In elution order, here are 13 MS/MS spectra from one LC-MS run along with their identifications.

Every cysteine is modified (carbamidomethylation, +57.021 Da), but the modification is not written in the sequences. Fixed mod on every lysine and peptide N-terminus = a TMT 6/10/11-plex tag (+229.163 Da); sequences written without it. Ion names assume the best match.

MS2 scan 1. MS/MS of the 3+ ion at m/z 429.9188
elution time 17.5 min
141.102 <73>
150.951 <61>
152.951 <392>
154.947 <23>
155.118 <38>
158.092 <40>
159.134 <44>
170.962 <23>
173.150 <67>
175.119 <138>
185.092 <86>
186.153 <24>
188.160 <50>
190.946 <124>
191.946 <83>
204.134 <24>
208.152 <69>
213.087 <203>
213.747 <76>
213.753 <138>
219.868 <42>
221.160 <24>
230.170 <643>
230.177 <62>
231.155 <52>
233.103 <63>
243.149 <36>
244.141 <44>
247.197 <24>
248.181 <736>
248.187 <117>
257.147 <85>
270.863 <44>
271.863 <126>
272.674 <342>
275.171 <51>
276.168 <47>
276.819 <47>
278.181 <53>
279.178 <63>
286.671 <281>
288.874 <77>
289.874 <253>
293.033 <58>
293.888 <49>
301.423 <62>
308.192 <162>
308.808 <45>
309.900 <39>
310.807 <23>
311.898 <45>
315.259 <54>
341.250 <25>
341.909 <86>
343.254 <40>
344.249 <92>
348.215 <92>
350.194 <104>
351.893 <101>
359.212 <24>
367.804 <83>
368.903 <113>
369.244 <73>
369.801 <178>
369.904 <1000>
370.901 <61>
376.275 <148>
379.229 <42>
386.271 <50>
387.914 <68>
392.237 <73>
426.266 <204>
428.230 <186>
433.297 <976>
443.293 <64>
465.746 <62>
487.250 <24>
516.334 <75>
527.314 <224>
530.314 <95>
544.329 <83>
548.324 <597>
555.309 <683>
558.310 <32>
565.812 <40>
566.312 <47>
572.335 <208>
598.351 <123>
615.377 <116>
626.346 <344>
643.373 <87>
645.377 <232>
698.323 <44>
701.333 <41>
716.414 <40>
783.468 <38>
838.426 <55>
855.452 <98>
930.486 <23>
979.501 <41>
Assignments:
ion	m/z
y1+ +K	376.28
y2+ +G	433.30
y3+ +D	548.32
y4+ +P	645.38
y5+ +A	716.41
b1+ +R	386.27
b2+ +G	443.29
b3+ +E	572.34
b3++	286.67
b4+ +A	643.37
b6+ +PD	855.45
b6++	428.23
y3-H2O+	530.31
y5-NH3++	350.19
b2-NH3+	426.27
b3-NH3+	555.31
b4-NH3+	626.35
b6-NH3+	838.43
a4+	615.38
intact tag	230.17
Ranking:
#1 RGEAPDGK (prob. 0.99)

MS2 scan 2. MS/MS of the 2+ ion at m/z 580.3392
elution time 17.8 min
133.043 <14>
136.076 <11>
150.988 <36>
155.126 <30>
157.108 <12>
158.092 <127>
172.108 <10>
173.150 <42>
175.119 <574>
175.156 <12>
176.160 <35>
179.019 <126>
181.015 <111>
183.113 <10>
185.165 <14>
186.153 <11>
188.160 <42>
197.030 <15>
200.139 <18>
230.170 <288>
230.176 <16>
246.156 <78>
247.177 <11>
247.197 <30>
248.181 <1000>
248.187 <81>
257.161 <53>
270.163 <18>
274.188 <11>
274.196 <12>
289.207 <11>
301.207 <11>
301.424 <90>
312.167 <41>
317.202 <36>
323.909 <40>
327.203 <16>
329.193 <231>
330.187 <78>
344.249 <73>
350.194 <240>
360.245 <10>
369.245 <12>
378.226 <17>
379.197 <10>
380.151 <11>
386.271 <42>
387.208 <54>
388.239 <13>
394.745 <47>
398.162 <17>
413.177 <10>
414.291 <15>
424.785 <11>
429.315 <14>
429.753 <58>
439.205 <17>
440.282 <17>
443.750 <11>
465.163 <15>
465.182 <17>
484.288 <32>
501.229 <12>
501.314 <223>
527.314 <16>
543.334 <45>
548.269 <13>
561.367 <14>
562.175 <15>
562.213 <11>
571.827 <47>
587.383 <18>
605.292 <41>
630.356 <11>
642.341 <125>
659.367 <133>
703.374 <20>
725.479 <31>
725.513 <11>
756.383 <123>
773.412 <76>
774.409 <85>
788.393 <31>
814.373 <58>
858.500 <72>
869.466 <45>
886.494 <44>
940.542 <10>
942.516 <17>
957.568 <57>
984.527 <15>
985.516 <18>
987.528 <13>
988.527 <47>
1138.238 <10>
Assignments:
ion	m/z
y1+ +R	175.12
y2+ +V	274.19
y4+ +NL	501.31
y6+ +SD	703.37
y7+ +A	774.41
b1+ +R	386.27
b4+ +ASD	659.37
b4++	330.19
b5+ +N	773.41
b5++	387.21
b6+ +L	886.49
b6++	443.75
y1-H2O+	157.11
y1-NH3+	158.09
y2-NH3+	257.16
y4-NH3+	484.29
y7-NH3++	379.20
b2-NH3+	440.28
b3-NH3+	527.31
b4-NH3+	642.34
b5-NH3+	756.38
b6-NH3+	869.47
a2+	429.32
a6+	858.50
p-NH3++	571.83
int. NLV	327.20
intact tag	230.17
Ranking:
#1 RASDNLVR (prob. 0.98)

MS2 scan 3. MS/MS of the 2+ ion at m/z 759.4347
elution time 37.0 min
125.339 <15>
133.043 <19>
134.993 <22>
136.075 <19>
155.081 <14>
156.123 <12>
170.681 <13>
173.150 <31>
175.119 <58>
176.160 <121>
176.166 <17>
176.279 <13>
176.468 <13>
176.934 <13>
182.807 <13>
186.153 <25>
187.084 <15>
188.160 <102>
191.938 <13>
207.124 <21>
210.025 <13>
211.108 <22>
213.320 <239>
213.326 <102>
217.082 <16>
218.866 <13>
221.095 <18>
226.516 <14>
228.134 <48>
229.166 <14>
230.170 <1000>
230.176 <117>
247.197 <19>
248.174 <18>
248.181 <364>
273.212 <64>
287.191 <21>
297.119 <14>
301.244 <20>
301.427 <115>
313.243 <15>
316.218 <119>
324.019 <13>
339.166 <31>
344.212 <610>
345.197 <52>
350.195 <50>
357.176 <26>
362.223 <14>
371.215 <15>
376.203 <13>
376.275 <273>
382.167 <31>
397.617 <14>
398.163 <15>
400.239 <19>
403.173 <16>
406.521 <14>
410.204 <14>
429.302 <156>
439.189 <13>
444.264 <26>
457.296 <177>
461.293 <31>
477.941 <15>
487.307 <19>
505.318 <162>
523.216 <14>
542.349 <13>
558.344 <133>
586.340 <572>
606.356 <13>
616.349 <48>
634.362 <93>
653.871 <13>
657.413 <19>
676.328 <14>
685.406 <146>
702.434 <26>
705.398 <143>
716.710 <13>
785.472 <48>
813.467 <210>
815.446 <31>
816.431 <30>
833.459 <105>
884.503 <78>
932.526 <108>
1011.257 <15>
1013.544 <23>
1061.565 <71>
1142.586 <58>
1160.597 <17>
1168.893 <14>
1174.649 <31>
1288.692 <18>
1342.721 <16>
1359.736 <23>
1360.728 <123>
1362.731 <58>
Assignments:
ion	m/z
y1+ +K	376.28
y2+ +E	505.32
y3+ +E	634.36
y4+ +A	705.40
y5+ +Q	833.46
y6+ +V	932.53
y7+ +E	1061.57
y8+ +I	1174.65
b1+ +N	344.21
b2+ +I	457.30
b3+ +E	586.34
b4+ +V	685.41
b5+ +Q	813.47
b6+ +A	884.50
b7+ +E	1013.54
b8+ +E	1142.59
y2-H2O+	487.31
y3-H2O+	616.35
y5-H2O+	815.45
y5-NH3+	816.43
a1+	316.22
a2+	429.30
a3+	558.34
a4+	657.41
a5+	785.47
int. VQ	228.13
int. EVQ-H2O	339.17
int. EVQ	357.18
intact tag	230.17
Ranking:
#1 NIEVQAEEK (prob. 0.99)

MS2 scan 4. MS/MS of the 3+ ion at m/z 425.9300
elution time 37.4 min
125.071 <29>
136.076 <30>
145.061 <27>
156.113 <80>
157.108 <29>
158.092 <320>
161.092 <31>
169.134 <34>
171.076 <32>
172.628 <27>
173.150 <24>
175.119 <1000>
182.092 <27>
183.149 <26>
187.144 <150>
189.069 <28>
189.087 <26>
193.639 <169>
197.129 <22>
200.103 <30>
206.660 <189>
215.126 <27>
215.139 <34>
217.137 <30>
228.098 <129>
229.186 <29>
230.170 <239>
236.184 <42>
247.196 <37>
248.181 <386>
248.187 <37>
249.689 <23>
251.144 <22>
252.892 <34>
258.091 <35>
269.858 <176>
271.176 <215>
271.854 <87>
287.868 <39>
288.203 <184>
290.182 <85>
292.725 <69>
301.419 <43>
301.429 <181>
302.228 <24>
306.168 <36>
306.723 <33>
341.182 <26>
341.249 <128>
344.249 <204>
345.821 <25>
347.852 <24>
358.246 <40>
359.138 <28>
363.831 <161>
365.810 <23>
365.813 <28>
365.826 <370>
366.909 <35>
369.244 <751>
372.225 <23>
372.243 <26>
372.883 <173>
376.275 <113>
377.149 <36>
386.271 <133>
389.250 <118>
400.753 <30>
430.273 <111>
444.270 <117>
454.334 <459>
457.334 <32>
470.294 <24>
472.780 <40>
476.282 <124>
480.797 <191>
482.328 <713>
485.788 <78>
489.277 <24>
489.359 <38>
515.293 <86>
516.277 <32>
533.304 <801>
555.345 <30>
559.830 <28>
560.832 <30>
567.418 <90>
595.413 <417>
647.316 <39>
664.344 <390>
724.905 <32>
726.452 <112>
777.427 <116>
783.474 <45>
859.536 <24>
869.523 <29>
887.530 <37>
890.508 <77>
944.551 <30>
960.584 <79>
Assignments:
ion	m/z
y1+ +R	175.12
y2+ +L	288.20
y3+ +T	389.25
y4+ +S	476.28
y5+ +G	533.30
y6+ +M	664.34
y7+ +L	777.43
y8+ +I	890.51
b1+ +R	386.27
b1++	193.64
b3++ +IL	306.72
b4++ +M	372.24
b5++ +G	400.75
b6+ +S	887.53
b6++	444.27
y1-H2O+	157.11
y1-NH3+	158.09
y2-NH3+	271.18
y3-NH3+	372.23
y5-H2O+	515.29
y5-NH3+	516.28
y6-NH3+	647.32
b2-NH3+	482.33
b3-NH3+	595.41
b4-NH3+	726.45
b5-NH3+	783.47
b6-H2O+	869.52
b7-H2O++	485.79
a6+	859.54
int. GS	145.06
int. ST-CO	161.09
int. ST-H2O	171.08
int. TL-CO	187.14
int. MG	189.07
int. ST	189.09
int. TL-H2O	197.13
int. TL	215.14
int. MGST	377.15
intact tag	230.17
Ranking:
#1 RILMGSTLR (prob. 0.99)

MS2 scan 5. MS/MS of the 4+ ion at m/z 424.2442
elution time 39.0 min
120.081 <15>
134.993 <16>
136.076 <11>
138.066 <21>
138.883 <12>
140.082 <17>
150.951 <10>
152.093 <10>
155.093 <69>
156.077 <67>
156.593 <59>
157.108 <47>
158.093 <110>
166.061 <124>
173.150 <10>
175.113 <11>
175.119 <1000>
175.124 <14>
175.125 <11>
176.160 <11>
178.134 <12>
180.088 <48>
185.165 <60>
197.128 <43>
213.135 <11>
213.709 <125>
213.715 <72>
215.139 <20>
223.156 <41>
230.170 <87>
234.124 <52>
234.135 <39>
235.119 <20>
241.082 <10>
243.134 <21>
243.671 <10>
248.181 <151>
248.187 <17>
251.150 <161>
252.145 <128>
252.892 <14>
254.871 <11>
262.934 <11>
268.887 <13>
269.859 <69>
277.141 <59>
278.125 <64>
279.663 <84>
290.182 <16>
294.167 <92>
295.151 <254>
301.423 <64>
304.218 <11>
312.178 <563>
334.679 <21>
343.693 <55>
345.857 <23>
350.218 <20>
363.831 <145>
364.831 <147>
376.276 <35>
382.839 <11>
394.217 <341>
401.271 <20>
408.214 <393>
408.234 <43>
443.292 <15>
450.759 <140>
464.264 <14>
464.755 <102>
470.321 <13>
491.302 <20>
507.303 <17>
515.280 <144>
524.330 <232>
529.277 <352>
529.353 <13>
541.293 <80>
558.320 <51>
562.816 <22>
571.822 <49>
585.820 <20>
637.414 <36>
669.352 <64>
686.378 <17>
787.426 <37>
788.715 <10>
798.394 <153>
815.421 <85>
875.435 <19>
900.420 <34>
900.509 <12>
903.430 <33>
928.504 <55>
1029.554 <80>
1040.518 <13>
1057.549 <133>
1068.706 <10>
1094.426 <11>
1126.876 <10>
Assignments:
ion	m/z
y1+ +R	175.12
y2+ +H	312.18
y2++	156.59
y3++ +I	213.14
y4+ +V	524.33
y5+ +L	637.41
b2+ +GR	443.29
b3+ +D	558.32
b3++	279.66
b4+ +Q	686.38
b4++	343.69
b5+ +E	815.42
b5++	408.21
b6+ +I	928.50
b6++	464.76
b7+ +E	1057.55
b7++	529.28
b8++ +L	585.82
y1-H2O+	157.11
y1-NH3+	158.09
y2-H2O+	294.17
y2-NH3+	295.15
y3-NH3+	408.23
y4-NH3+	507.30
b3-NH3+	541.29
b4-NH3+	669.35
b5-NH3+	798.39
b7-NH3+	1040.52
a5+	787.43
a6+	900.51
a7+	1029.55
int. EI-CO	215.14
int. IH-CO	223.16
int. EI	243.13
int. IH	251.15
int. VIH	350.22
intact tag	230.17
Ranking:
#1 GRDQEIELVIHR (prob. 0.99)

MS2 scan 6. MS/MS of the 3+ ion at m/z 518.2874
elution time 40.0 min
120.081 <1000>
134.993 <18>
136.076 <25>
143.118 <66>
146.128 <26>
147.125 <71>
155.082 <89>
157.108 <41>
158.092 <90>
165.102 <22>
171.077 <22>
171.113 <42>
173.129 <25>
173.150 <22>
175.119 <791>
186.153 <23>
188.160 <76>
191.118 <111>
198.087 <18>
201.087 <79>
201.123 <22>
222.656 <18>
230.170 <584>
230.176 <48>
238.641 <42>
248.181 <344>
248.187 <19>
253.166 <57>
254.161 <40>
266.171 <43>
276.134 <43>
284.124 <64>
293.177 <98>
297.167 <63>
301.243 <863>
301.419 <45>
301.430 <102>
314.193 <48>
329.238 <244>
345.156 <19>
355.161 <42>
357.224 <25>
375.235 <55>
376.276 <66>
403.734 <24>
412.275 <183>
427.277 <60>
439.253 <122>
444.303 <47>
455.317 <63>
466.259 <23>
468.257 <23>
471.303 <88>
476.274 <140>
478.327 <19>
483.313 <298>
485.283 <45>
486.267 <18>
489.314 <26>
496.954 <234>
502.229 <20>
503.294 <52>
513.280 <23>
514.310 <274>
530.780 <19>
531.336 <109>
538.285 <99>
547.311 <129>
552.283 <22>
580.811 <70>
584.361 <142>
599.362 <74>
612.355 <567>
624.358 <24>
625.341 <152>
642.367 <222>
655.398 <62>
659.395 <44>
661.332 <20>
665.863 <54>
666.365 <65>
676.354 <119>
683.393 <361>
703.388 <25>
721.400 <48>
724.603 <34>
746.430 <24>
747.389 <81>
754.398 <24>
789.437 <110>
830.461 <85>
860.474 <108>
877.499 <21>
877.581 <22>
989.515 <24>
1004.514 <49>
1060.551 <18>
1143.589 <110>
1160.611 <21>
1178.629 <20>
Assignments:
ion	m/z
y1+ +R	175.12
y3+ +LR	444.30
y3++	222.66
y4+ +S	531.34
y4++	266.17
y5+ +Q	659.40
y6++ +F	403.73
y7+ +A	877.50
y7++	439.25
b1+ +V	329.24
b2+ +M[Oxidation]	476.27
b3+ +A	547.31
b4+ +E	676.35
b5+ +A	747.39
y1-H2O+	157.11
y1-NH3+	158.09
y2-NH3+	314.19
y3-NH3+	427.28
y4-NH3+	514.31
y5-NH3+	642.37
y6-NH3+	789.44
y7-NH3+	860.47
y8-NH3+	989.52
y9-NH3+	1060.55
y9-NH3++	530.78
y10-CH4SO+	1160.61
b2-CH4SO+	412.28
b3-CH4SO+	483.31
b4-CH4SO+	612.36
b5-CH4SO+	683.39
b6-CH4SO+	830.46
b7-H2O+	1004.51
a1+	301.24
p-CH4SO+++	496.95
int. SL-CO	173.13
int. AE	201.09
int. SL	201.12
int. FQ	276.13
int. SLR	357.22
int. QSLR	485.28
immonium F	120.08
intact tag	230.17
Ranking:
#1 VM[Oxidation]AEAFQSLRR (prob. 0.99)

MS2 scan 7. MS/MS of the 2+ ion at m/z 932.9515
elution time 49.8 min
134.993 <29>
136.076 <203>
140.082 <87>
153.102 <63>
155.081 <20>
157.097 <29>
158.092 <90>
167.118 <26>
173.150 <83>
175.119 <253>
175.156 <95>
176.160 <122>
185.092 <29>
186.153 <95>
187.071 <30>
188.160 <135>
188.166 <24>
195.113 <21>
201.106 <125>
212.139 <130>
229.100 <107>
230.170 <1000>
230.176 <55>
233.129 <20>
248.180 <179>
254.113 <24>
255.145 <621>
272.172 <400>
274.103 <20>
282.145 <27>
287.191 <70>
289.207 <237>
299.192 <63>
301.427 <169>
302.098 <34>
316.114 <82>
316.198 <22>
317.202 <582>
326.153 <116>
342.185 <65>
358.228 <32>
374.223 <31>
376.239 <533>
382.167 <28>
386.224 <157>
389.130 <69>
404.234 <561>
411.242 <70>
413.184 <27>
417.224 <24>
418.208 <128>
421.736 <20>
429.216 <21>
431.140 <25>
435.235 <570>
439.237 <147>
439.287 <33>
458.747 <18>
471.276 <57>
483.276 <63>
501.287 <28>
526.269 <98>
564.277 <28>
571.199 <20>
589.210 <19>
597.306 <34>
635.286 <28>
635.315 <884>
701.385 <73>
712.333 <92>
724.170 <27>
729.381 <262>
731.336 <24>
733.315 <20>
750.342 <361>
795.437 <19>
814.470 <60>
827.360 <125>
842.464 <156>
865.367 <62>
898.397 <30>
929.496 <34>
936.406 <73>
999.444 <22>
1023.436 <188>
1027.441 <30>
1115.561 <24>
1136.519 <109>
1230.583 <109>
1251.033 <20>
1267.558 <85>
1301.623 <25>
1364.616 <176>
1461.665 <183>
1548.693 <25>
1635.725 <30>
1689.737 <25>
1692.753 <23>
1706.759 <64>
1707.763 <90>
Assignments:
ion	m/z
y1+ +R	175.12
y2+ +P	272.17
y3+ +Y	435.24
y4+ +E	564.28
y5+ +A	635.32
y6+ +D	750.34
y7+ +D	865.37
y8+ +A	936.41
y9+ +S	1023.44
y10+ +L	1136.52
y11+ +M	1267.56
y12+ +P	1364.62
y13+ +P	1461.67
y13++	731.34
y14+ +S	1548.69
b1+ +S	317.20
b2+ +S	404.23
b3+ +P	501.29
b5+ +PM	729.38
b6+ +L	842.46
b7+ +S	929.50
b9+ +AD	1115.56
b10+ +D	1230.58
b11+ +A	1301.62
y1-NH3+	158.09
y2-NH3+	255.15
y3-H2O+	417.22
y3-NH3+	418.21
y6-NH3+	733.32
b2-H2O+	386.22
b3-H2O+	483.28
a1+	289.21
a2+	376.24
a5+	701.39
a6+	814.47
int. SP-CO	157.10
int. PP-CO	167.12
int. SP	185.09
int. AD	187.07
int. PP	195.11
int. PM-CO	201.11
int. PM	229.10
int. SAD	274.10
int. SPP	282.15
int. ADD	302.10
int. DAE	316.11
int. PPM	326.15
int. PML	342.19
int. SADD	389.13
int. SPPM	413.18
int. PMLS	429.22
int. DDAE	431.14
int. PPML	439.24
int. PPMLS	526.27
int. PPMLSA	597.31
immonium Y	136.08
intact tag	230.17
Ranking:
#1 SSPPMLSADDAEYPR (prob. 0.99)

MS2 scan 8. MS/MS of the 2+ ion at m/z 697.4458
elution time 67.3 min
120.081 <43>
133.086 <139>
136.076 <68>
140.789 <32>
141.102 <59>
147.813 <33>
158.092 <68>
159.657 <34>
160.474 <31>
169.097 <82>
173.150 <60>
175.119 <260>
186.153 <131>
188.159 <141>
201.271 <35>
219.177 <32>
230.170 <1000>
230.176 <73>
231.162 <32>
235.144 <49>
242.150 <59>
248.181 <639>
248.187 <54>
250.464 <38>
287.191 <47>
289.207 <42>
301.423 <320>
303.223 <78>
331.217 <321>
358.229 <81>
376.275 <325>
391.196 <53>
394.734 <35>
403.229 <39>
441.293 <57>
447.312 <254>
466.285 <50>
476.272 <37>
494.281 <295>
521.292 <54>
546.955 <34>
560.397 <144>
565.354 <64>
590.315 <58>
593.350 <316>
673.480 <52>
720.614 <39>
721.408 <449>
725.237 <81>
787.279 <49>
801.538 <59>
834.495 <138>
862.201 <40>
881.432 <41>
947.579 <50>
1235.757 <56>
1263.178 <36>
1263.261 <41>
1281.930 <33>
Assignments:
ion	m/z
y1+ +K	376.28
y2+ +A	447.31
y3+ +I	560.40
y4+ +I	673.48
y5+ +Q	801.54
b1+ +T	331.22
b2+ +Y	494.28
b3+ +V	593.35
b4+ +Q	721.41
b5+ +I	834.50
b6+ +I	947.58
b2-H2O+	476.27
a1+	303.22
a2+	466.29
a3+	565.35
int. YVQ	391.20
immonium Y	136.08
intact tag	230.17
Ranking:
#1 TYVQIIAK (prob. 0.99)

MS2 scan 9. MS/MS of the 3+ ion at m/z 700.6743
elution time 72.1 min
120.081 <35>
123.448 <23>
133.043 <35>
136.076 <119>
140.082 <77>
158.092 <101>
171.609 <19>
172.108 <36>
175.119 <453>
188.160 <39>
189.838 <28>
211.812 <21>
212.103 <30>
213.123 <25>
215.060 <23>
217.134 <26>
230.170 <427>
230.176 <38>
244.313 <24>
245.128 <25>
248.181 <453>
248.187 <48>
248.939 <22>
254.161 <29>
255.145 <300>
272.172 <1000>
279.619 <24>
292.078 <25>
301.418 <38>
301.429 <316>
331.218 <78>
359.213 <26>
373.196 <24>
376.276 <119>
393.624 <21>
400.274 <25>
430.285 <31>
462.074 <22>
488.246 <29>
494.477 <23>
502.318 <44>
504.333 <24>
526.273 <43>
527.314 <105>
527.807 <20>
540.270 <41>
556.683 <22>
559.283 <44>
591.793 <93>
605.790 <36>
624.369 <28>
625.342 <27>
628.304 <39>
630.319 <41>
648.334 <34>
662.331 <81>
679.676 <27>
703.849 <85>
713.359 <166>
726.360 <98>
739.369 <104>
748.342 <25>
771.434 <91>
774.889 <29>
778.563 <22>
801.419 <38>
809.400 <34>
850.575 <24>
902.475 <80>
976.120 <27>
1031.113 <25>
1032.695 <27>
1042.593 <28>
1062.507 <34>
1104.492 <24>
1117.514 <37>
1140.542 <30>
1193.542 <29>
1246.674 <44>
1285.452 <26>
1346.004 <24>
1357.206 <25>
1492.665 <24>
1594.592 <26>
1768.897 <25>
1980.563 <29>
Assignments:
ion	m/z
y1+ +R	175.12
y2+ +P	272.17
y4+ +SE	488.25
y5+ +A	559.28
y6+ +A	630.32
b1+ +T	331.22
b7++	540.27
b8++ +M	605.79
b9++ +I	662.33
y1-NH3+	158.09
y2-H2O+	254.16
y2-NH3+	255.15
y7-CH4SO+	713.36
y10-CH4SO+	1117.51
y13-CH4SO+	1492.67
b3-NH3+	527.31
b4-NH3+	624.37
b5-NH3+	771.43
b6-NH3+	902.48
b7-NH3+	1062.51
b8-NH3+	1193.54
int. PF-CO	217.13
int. PF	245.13
int. MC	292.08
immonium F	120.08
immonium C(cam)	133.04
intact tag	230.17
Ranking:
#1 TGRPFMCMIM[Oxidation]AASEPR (prob. 0.99)

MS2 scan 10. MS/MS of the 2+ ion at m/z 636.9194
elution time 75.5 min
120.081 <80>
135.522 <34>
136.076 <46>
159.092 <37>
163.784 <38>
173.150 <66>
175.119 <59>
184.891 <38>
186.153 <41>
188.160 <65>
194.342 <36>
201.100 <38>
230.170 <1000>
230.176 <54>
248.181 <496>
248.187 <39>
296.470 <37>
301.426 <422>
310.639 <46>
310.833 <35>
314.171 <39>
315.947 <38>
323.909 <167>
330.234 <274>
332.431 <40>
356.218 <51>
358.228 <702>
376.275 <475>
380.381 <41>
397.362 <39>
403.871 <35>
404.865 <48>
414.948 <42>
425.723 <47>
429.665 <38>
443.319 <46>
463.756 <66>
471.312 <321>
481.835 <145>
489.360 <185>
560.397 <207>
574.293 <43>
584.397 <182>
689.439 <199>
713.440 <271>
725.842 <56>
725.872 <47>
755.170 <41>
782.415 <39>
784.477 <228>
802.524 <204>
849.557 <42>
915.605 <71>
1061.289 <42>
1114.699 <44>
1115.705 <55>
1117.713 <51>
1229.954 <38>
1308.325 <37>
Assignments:
ion	m/z
y1+ +K	376.28
y2+ +L	489.36
y3+ +A	560.40
y4+ +E	689.44
y5+ +L	802.52
y6+ +I	915.61
b1+ +Q	358.23
b2+ +I	471.31
b3+ +L	584.40
b4+ +E	713.44
b5+ +A	784.48
a1+	330.23
a2+	443.32
int. LEA	314.17
int. ILE	356.22
intact tag	230.17
Ranking:
#1 QILEALK (prob. 0.99)

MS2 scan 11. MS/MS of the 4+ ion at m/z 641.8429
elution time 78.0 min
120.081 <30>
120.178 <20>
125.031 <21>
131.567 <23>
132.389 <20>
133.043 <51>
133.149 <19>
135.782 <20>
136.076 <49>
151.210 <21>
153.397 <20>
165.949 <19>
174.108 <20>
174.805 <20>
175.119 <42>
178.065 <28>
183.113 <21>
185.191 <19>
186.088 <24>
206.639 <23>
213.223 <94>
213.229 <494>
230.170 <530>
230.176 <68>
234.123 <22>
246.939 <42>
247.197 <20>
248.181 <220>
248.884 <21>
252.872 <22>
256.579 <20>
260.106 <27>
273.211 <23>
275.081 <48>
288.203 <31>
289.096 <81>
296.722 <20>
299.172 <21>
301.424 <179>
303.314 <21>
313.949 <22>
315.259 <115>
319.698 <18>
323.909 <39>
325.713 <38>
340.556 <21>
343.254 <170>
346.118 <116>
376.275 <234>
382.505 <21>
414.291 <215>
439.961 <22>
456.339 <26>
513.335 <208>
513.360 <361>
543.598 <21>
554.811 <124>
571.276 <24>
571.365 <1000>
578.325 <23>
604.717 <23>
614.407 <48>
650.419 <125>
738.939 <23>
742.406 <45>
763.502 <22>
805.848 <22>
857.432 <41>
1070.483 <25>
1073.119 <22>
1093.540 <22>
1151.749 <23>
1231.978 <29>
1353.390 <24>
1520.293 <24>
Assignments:
ion	m/z
y1+ +K	376.28
y2+ +H	513.34
y4+ +ND	742.41
y5+ +D	857.43
b1+ +I	343.25
b2+ +A	414.29
b3+ +V	513.36
b4+ +H	650.42
b4++	325.71
b5+ +L	763.50
b8++ +CNA	554.81
a1+	315.26
int. NAL	299.17
int. CNA	346.12
immonium C(cam)	133.04
intact tag	230.17
Ranking:
#1 IAVHLCNALVCQVDNDHK (prob. 0.99)

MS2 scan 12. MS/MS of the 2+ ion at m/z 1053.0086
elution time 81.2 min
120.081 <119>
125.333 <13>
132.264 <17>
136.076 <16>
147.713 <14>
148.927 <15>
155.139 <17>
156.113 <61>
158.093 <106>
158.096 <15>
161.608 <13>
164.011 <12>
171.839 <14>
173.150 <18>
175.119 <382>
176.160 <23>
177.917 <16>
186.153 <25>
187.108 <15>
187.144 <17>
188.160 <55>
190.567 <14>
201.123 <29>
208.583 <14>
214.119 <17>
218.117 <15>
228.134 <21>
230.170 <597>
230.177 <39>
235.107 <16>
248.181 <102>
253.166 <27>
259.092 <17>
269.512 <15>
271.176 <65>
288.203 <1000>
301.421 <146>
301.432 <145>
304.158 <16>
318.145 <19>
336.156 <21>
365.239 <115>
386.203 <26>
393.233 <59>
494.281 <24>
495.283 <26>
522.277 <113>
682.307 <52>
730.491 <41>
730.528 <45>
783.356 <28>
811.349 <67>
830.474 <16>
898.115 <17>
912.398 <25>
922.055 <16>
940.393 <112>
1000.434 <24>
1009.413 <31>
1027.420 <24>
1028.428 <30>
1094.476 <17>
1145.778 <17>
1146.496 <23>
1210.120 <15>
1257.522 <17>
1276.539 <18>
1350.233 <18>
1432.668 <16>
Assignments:
ion	m/z
y1+ +R	175.12
y2+ +I	288.20
y7+	830.47
b1+ +Y	393.23
b2+ +E	522.28
b3+ +C	682.31
b4+ +E	811.35
b5+ +E	940.39
b6+ +S	1027.42
y1-NH3+	158.09
y2-NH3+	271.18
y3-NH3+	386.20
b6-H2O+	1009.41
b8-H2O+	1257.52
a1+	365.24
a2+	494.28
a4+	783.36
a5+	912.40
int. NV	214.12
int. LN	228.13
int. SF	235.11
int. EE	259.09
int. SFT-H2O	318.15
int. SFT	336.16
immonium F	120.08
immonium Y	136.08
intact tag	230.17
b6+ isotope	1028.43
Ranking:
#1 YECEESFTTLNVDIR (prob. 0.99)

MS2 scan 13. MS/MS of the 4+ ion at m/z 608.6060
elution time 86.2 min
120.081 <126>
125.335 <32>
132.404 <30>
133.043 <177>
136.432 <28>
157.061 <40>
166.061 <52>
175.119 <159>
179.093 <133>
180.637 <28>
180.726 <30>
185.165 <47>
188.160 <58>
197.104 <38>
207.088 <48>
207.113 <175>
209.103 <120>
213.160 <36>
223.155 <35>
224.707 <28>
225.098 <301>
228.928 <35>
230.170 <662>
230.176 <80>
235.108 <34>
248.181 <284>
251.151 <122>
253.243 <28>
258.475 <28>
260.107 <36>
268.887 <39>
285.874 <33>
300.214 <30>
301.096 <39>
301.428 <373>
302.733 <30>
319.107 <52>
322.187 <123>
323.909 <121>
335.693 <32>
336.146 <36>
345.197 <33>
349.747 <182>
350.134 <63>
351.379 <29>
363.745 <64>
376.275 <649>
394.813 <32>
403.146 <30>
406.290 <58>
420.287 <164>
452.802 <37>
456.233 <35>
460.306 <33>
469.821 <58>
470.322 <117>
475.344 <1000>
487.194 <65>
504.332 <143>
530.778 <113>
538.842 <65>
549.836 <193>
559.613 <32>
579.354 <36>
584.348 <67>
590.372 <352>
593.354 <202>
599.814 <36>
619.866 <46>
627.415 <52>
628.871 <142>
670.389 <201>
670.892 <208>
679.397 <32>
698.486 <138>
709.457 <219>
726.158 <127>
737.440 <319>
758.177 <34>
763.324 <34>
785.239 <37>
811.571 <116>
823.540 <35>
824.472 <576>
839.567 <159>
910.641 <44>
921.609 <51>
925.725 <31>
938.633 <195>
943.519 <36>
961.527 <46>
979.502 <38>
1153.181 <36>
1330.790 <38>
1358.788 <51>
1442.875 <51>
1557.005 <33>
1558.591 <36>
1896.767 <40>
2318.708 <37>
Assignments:
ion	m/z
y1+ +K	376.28
y2+ +V	475.34
y3+ +D	590.37
y4+ +F	737.44
y5+ +S	824.47
y6+ +H	961.53
b3+ +RLQ	627.42
b4++ +V	363.75
b5+ +I	839.57
b5++	420.29
b6+ +V	938.63
b6++	469.82
b7++ +C	549.84
b8++ +S	593.35
b9++ +A	628.87
b10++ +T	679.40
y6-H2O+	943.52
b4-NH3+	709.46
b6-NH3+	921.61
b8-H2O++	584.35
b9-H2O++	619.87
b10-H2O++	670.39
a5+	811.57
a6+	910.64
int. VI-CO	185.17
int. HS-CO	197.10
int. HS-H2O	207.09
int. SF-CO	207.11
int. VI	213.16
int. LH-CO	223.16
int. HS	225.10
int. SF	235.11
int. LH	251.15
int. VC	260.11
int. CSA-H2O	301.10
int. CSA	319.11
int. SFD	350.13
int. HSFD	487.19
immonium F	120.08
immonium C(cam)	133.04
intact tag	230.17
b10-H2O++ isotope	670.89
Ranking:
#1 RLQVIVCSATLHSFDVK (prob. 0.99)

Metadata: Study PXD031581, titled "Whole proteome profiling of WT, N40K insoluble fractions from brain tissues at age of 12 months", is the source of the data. The material is from Mus musculus. Proteolysis: trypsin. Note that the data were acquired on Q Exactive HF with HCD fragmentation.